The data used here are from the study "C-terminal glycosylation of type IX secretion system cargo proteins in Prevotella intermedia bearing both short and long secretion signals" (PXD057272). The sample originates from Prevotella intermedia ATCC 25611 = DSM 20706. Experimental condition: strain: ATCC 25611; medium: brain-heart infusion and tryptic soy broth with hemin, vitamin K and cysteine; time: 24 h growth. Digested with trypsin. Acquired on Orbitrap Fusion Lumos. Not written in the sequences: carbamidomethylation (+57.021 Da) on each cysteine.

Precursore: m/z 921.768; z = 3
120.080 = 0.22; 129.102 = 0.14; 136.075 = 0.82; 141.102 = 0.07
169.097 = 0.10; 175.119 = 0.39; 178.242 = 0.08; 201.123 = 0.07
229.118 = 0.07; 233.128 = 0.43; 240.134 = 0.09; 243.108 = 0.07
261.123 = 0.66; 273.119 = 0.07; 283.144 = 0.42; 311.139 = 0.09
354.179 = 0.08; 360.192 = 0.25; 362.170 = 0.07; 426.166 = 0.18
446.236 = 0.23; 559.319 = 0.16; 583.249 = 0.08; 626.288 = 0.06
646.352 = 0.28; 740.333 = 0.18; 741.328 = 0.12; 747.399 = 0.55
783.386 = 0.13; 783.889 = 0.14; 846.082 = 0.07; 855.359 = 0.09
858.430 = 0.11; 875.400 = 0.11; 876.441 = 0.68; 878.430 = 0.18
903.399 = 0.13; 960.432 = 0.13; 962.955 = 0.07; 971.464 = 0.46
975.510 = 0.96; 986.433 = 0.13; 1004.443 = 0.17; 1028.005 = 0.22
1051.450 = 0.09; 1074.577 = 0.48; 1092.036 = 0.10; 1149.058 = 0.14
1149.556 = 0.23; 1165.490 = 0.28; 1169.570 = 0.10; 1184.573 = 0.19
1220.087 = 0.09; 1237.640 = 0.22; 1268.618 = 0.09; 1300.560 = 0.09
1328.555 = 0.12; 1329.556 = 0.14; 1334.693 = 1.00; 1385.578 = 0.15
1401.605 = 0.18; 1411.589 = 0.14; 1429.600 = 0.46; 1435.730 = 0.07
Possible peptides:
#1 YFDPERNENYTPYVVETSIGVDR, 99%
Modified residues: none
Backbone bonds with an ion: 15 of 22
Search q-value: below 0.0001
From protein: Glycine--tRNA ligase (glyQS, A0A2G8IB27)
Species: Prevotella intermedia
Precursor neutral mass: 2762.282 Da
Residues whose order the peaks leave open: Y1-F2, P4-E8, G20-D22
Annotation: 120.080 (imm(F)), 136.075 (imm(Y)), 175.119 (y1), 201.123 (int SI), 229.118 (int VE), 233.128 (int PY-CO), 261.123 (int PY), 273.119 (y2-NH3), 283.144 (a2), 311.139 (b2), 360.192 (int PYV), 362.170 (int YTP), 426.166 (b3), 446.236 (y4), 559.319 (y5), 583.249 (b9 2+), 626.288 (int PERNE), 646.352 (y6), 740.333 (int PERNEN), 747.399 (y7), 858.430 (y8-H2O), 876.441 (y8), 975.510 (y9), 1051.450 (b8), 1074.577 (y10), 1165.490 (b9), 1169.570 (y20 2+), 1237.640 (y11), 1300.560 (a10), 1328.555 (b10), 1329.556 (b10 isotope), 1334.693 (y12), 1401.605 (a11), 1411.589 (b11-H2O), 1429.600 (b11), 1435.730 (y13)